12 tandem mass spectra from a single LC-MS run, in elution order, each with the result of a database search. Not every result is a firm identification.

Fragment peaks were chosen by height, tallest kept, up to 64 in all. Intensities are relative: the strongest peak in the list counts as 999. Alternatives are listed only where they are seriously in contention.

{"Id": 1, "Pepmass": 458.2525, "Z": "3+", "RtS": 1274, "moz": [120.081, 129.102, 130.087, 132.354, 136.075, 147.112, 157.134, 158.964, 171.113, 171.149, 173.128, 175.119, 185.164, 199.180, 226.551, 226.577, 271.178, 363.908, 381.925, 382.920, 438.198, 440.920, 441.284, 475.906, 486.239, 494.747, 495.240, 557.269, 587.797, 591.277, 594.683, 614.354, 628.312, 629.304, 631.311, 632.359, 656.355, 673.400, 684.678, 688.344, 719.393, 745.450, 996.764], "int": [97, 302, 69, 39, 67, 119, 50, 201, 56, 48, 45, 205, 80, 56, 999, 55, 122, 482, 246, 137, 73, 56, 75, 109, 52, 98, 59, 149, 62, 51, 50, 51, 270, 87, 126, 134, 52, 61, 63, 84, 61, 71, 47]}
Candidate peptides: {"ERAEAAIEDLKK": "fairly confident, 90%"}
Share of listed intensity explained: 22%; Source protein: NAD-binding protein (FOMPIDRAFT_60856, S8E473)
Fragment matches: 129.102 y1-H2O, 628.312 b6, 557.269 b5, 632.359 y5, 147.112 y1, 745.450 y6, 130.087 y1-NH3, 486.239 b4, 614.354 y5-H2O

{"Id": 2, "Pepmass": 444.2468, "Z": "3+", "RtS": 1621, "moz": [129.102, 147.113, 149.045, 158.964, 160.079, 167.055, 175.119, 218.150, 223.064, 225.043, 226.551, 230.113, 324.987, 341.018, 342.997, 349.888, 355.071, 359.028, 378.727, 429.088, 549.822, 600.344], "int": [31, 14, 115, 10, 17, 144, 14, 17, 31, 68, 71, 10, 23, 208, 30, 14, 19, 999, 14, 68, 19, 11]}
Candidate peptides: {"MTTQLPSQIRR": "fairly confident, 90%"}
Share of listed intensity explained: 3%; Source protein: Cytochrome P450 (FOMPIDRAFT_1038997, S8DM97)
Fragment matches: 549.822 y9²⁺, 378.727 y6²⁺, 175.119 y1, 600.344 y10²⁺

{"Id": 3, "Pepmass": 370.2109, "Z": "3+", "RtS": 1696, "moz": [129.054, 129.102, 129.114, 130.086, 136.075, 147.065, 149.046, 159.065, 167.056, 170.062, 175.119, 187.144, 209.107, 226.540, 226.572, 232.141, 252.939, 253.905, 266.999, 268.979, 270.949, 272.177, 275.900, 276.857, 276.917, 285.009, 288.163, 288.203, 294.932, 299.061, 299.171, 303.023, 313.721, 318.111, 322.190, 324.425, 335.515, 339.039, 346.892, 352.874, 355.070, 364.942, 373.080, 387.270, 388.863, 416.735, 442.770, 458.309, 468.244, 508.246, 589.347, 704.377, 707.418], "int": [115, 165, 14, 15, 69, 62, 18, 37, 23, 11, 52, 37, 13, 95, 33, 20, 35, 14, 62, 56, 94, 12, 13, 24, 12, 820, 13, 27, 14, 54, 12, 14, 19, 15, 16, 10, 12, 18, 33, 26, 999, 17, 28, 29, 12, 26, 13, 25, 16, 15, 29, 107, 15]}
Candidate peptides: {"IYKDMAVIR": "fairly confident, 90%"}
Share of listed intensity explained: 11%; Source protein: Pyruvate dehydrogenase E1 component subunit alpha (FOMPIDRAFT_1032244, S8E0E0)
Fragment matches: 704.377 y6, 136.075 immonium Y, 175.119 y1, 387.270 y3, 589.347 y5, 288.203 y2, 416.735 y7²⁺, 458.309 y4, 129.114 immonium R

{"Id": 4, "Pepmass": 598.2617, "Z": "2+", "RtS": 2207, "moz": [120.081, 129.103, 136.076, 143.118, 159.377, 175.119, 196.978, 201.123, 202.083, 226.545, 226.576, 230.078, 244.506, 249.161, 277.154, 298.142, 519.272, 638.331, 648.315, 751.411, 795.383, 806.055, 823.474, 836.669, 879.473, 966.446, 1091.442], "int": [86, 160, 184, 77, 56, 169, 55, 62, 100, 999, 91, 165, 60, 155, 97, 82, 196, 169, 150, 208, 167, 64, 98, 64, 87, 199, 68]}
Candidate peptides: {"NDGNFEAC[Carbamidomethyl]LR": "confident, 99%"}
Share of listed intensity explained: 30%; Source protein: AB hydrolase-1 domain-containing protein (FOMPIDRAFT_1127994, S8DXK4)
Fragment matches: 966.446 y8, 519.272 y4, 175.119 y1, 795.383 y6, 230.078 b2, 648.315 y5, 202.083 a2, 120.081 immonium F

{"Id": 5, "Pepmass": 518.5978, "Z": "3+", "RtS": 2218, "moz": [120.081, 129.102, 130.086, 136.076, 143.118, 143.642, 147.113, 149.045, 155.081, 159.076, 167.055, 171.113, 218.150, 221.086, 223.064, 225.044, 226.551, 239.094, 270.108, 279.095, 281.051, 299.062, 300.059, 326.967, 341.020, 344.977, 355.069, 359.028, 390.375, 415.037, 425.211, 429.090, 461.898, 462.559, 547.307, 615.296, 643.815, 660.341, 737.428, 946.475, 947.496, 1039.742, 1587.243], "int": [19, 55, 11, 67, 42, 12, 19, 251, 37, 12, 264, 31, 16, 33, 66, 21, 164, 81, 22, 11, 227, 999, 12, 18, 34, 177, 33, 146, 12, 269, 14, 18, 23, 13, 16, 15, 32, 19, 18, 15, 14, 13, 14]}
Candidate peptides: {"VAPGPDAPHAYM[Oxidation]LAK": "fairly confident, 90%"}
Share of listed intensity explained: 10%; Source protein: Major royal jelly protein (FOMPIDRAFT_1033401, S8F620)
Fragment matches: 136.076 immonium Y, 129.102 y1-H2O, 143.118 a2, 643.815 y12²⁺, 171.113 b2, 461.898 y13³⁺, 147.113 y1, 218.150 y2, 946.475 y8, 615.296 y11²⁺, 425.211 y7²⁺, 130.086 y1-NH3

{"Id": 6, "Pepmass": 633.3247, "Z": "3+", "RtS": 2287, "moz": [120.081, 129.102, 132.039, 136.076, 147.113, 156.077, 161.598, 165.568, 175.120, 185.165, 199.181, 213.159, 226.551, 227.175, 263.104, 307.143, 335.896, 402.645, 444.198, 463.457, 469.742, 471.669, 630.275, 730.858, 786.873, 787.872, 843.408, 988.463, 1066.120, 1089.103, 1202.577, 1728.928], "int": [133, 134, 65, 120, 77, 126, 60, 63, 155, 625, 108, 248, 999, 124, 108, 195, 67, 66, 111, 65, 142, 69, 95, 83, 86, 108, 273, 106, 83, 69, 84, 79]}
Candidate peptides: {"LVLNGQASKDIEWHC[Carbamidomethyl]K": "fairly confident, 90%"}
Share of listed intensity explained: 39%; Source protein: fumarate reductase (NADH) (FOMPIDRAFT_1025451, S8FCR1)
Fragment matches: 185.165 a2, 843.408 y14²⁺, 213.159 b2, 307.143 y2, 129.102 y1-H2O, 444.198 y3, 630.275 y4, 786.873 y13²⁺, 1202.577 y9, 147.113 y1

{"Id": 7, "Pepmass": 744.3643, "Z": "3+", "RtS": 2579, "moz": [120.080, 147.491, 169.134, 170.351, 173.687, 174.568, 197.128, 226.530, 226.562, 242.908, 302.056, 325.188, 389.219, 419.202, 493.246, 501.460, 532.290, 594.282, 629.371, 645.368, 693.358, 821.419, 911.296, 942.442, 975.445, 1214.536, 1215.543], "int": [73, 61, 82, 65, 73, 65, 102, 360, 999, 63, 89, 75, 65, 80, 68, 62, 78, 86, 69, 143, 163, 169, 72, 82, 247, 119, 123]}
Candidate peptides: {"NGTPSHTYGALDPVQVTQM[Oxidation]AK": "fairly confident, 90%"}
Share of listed intensity explained: 20%
Fragment matches: 821.419 y7, 693.358 y6, 1215.543 b12 M+1, 1214.536 b12, 594.282 y5, 493.246 y4

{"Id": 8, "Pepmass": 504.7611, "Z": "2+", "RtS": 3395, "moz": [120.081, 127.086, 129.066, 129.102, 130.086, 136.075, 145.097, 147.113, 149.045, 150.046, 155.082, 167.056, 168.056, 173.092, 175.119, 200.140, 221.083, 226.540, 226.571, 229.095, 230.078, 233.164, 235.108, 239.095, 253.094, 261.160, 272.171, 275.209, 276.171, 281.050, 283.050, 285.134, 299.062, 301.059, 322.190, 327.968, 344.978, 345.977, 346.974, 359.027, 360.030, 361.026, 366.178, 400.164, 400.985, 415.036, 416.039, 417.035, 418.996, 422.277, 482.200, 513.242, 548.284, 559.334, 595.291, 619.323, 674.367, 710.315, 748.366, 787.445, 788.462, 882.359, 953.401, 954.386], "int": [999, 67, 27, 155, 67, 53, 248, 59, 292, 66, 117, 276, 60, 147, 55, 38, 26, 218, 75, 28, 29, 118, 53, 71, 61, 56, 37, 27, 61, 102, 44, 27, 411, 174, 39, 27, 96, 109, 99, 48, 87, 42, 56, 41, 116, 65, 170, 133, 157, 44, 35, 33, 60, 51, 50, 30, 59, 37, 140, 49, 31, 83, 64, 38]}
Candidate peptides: {"FLEAPEFR": "confident, 98%"}
Share of listed intensity explained: 24%
Fragment matches: 120.081 immonium F, 748.366 y6, 233.164 a2, 548.284 y4, 366.178 y6-NH3²⁺, 261.160 b2, 175.119 y1, 322.190 y2, 619.323 y5

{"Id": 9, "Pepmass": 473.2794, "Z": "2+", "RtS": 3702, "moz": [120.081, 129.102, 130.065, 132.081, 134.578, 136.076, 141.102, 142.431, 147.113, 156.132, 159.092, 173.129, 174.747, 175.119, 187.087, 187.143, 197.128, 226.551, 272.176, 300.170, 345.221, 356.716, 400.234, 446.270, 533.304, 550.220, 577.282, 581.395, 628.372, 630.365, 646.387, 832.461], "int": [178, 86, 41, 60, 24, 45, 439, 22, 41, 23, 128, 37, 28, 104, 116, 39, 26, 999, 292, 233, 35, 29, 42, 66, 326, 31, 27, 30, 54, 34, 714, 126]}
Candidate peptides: {"LWLSTGLR": "confident, 99%"}
Share of listed intensity explained: 46%; Source protein: Uncharacterized protein (FOMPIDRAFT_1063307, S8EX32)
Fragment matches: 646.387 y6, 533.304 y5, 272.176 a2, 300.170 b2, 159.092 immonium W, 832.461 y7, 175.119 y1, 446.270 y4, 628.372 y6-H2O, 345.221 y3

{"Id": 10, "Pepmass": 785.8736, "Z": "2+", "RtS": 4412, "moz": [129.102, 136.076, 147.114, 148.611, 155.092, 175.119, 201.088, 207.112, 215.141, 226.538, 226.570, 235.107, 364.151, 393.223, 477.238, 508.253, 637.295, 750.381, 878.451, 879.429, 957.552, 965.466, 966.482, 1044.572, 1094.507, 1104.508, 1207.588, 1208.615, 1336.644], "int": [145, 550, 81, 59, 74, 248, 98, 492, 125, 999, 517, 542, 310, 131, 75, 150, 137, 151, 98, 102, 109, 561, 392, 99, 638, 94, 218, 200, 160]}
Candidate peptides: {"YAELESQLEDFAR": "confident, 99%"}
Share of listed intensity explained: 60%; Source protein: Pre-mRNA-splicing factor CLF1 (FOMPIDRAFT_1026325, S8DKH7)
Fragment matches: 1094.507 y9, 965.466 y8, 136.076 immonium Y, 235.107 b2, 207.112 a2, 364.151 b3, 175.119 y1, 1207.588 y10, 1336.644 y11, 750.381 y6, 508.253 y4, 637.295 y5, 393.223 y3, 201.088 internal-AE, 878.451 y7, 477.238 b4

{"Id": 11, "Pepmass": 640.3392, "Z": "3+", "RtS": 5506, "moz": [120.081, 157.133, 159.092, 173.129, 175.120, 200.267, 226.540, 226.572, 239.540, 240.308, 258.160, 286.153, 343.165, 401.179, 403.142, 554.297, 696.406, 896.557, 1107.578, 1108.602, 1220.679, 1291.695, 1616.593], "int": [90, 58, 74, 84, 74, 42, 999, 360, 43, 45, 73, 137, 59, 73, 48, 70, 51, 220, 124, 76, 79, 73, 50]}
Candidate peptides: {"INDWVAISNEFDKLVR": "fairly confident, 90%"}
Share of listed intensity explained: 21%
Fragment matches: 1107.578 y9, 120.081 immonium F, 1220.679 y10, 175.120 y1, 159.092 immonium W, 1291.695 y11, 554.297 y9²⁺, 343.165 b3

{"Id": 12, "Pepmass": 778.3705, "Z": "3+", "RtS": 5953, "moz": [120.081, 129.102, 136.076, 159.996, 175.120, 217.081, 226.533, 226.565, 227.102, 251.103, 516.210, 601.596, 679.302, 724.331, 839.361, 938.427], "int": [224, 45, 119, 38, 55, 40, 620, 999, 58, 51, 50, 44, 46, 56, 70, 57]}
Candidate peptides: {"DYFPEVDGIVFLVDSADFER": "tentative, 60%", "anything else": "tentative, 40%"}
Fragment matches: 120.081 immonium F, 136.076 immonium Y, 839.361 y7, 938.427 y8, 724.331 y6, 175.120 y1, 251.103 a2

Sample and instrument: The sample was prepared from Fomitopsis pinicola. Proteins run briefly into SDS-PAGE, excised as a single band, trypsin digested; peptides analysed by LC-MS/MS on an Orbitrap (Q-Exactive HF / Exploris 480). The enzyme used for digestion was trypsin. The instrument in this experiment was Orbitrap Exploris 480.